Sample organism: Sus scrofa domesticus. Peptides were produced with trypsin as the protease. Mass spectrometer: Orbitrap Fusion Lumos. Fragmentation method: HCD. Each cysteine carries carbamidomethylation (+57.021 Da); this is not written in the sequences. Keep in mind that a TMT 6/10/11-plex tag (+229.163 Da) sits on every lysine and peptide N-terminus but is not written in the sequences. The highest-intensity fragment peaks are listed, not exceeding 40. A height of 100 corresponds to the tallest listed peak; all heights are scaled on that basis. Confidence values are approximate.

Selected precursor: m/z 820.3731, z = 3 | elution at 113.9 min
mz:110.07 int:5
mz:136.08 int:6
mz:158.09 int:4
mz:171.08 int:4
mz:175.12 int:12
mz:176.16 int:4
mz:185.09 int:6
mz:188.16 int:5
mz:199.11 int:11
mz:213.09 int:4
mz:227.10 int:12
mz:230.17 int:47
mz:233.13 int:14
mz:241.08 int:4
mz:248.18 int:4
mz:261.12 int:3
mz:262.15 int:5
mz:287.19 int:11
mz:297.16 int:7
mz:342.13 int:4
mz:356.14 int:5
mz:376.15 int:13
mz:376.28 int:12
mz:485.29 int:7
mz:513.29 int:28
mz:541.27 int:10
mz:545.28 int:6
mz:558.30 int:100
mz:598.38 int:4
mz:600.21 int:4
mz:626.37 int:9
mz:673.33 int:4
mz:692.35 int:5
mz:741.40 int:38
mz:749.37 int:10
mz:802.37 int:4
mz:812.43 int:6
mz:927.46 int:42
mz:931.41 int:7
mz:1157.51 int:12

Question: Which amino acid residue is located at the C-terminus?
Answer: Arginine, R.

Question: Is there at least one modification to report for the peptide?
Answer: No.

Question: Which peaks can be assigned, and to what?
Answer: y5 = 558.30 | cleaved tag = 230.17 | b7 = 927.46 | b5 = 741.40 | b3 = 513.29 | int PY-CO = 233.13 | int DPY = 376.15 | y1 = 175.12 | y10 = 1157.51 | int PE = 227.10 | b1 = 287.19 | int PE-CO = 199.11 | y5-NH3 = 541.27 | b4 = 626.37 | int PAQ = 297.16 | y8 = 931.41 | a3 = 485.29 | b6 = 812.43 | int DP-CO = 185.09 | imm. Y = 136.08 | int PEE = 356.14 | y2 = 262.15 | y7 = 802.37 | y6 = 673.33 | a4 = 598.38 | int DP = 213.09 | int DPE = 342.13 | y1-NH3 = 158.09 | int PEEED = 600.21 | int PY = 261.12

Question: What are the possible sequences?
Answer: GPELDADPYDPEEEDPAQSR
Assignment confidence: 99%
Alternative assignments: none

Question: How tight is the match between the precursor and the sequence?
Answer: Theory gives m/z 820.3731; the error is then 0.0 ppm.

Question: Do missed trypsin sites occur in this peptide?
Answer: Zero missed sites.

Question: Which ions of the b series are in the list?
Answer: b1, b3, b4, b5, b6 and b7.

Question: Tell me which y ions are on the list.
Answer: y1, y2, y5, y6, y7, y8 and y10.